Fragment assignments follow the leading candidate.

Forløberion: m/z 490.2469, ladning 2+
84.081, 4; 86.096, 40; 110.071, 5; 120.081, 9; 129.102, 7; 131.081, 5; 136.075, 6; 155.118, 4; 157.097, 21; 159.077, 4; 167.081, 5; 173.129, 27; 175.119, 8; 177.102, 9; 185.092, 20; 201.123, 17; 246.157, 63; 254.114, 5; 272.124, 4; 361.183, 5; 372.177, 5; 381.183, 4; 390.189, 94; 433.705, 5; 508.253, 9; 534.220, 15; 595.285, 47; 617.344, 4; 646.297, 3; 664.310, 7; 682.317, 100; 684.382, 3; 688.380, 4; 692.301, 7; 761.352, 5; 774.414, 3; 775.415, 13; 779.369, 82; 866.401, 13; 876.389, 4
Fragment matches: 175.119: y(1) +R | 246.157: y(2) +A | 361.183: y(3) +D | 508.253: y(4) +F | 595.285: y(5) +S | 682.317: y(6) +S | 779.369: y(7) +P | 390.189: y(7)^2+ | 866.401: y(8) +S | 433.705: y(8)^2+ | 201.123: b(2) +LS | 664.310: y(6)-H2O | 761.352: y(7)-H2O | 381.183: y(7)-H2O^2+ | 173.129: a(2) | 157.097: int. SP-CO | 167.081: int. SP-H2O | 185.092: int. SP | 254.114: int. SPS-H2O | 272.124: int. SPS | 534.220: int. PSSFD | 86.096: imm L/I | 120.081: imm F
Candidate sequences:
1. LSPSSFDAR | 0.99
PTMs: none
Theoretical neutral mass: 978.4771 Da
Share of listed intensity explained: 87%
Source protein: Arginine decarboxylase (TGME49_280700, A0A125YK43)
Protein's organism: Toxoplasma gondii
Measured neutral mass: 978.479 Da
Order not fixed by the main ion series: none

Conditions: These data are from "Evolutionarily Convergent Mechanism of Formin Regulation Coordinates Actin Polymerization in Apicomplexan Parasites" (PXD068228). The material is from Toxoplasma gondii ME49. Sample details: strain: ME49; extract: in-gel tryptic digest. The protease used was trypsin. The peptides were measured on Orbitrap Eclipse.